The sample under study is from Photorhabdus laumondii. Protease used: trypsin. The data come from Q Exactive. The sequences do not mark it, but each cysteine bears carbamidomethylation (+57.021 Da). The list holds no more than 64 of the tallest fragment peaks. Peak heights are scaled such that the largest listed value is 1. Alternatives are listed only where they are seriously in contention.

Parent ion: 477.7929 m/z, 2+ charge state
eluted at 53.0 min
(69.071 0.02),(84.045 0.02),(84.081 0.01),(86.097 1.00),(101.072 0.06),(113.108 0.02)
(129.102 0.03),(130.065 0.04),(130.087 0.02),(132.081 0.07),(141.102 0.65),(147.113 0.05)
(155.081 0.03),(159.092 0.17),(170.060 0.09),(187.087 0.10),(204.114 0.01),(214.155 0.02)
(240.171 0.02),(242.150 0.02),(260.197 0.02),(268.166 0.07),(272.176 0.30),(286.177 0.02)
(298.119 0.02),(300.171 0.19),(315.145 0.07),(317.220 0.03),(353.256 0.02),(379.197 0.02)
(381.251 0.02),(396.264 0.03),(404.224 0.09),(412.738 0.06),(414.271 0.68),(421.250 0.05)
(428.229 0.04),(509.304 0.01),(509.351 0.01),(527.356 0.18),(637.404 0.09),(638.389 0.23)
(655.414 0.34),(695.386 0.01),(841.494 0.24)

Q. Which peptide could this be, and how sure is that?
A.
1. IWQLPGLK, 0.99

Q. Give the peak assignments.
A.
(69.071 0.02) unknown,(84.045 0.02) Q-17 immonium,(84.081 0.01) K-17 immonium,(86.097 1.00) L/I immonium,(101.072 0.06) Q immonium,(113.108 0.02) unknown
(129.102 0.03) y1-18,(130.065 0.04) unknown,(130.087 0.02) y1-17,(132.081 0.07) unknown,(141.102 0.65) unknown,(147.113 0.05) y1
(155.081 0.03) internal-PG,(159.092 0.17) W immonium,(170.060 0.09) unknown,(187.087 0.10) unknown,(204.114 0.01) unknown,(214.155 0.02) internal-QL-28
(240.171 0.02) unknown,(242.150 0.02) internal-QL,(260.197 0.02) y2,(268.166 0.07) internal-LPG,(272.176 0.30) a2,(286.177 0.02) unknown
(298.119 0.02) unknown,(300.171 0.19) b2,(315.145 0.07) internal-WQ,(317.220 0.03) y3,(353.256 0.02) unknown,(379.197 0.02) unknown
(381.251 0.02) internal-LPGL,(396.264 0.03) y4-18,(404.224 0.09) unknown,(412.738 0.06) y7-17^2+,(414.271 0.68) y4,(421.250 0.05) y7^2+
(428.229 0.04) b3,(509.304 0.01) unknown,(509.351 0.01) unknown,(527.356 0.18) y5,(637.404 0.09) unknown,(638.389 0.23) unknown
(655.414 0.34) y6,(695.386 0.01) b6,(841.494 0.24) y7

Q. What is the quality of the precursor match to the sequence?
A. m/z calculated: 477.7922. Resulting error: +1.5 ppm.

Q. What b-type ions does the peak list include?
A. b2, b3 and b6.

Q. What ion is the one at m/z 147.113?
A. The ion y1 accounts for m/z 147.113: the last residue (K), charge 1+.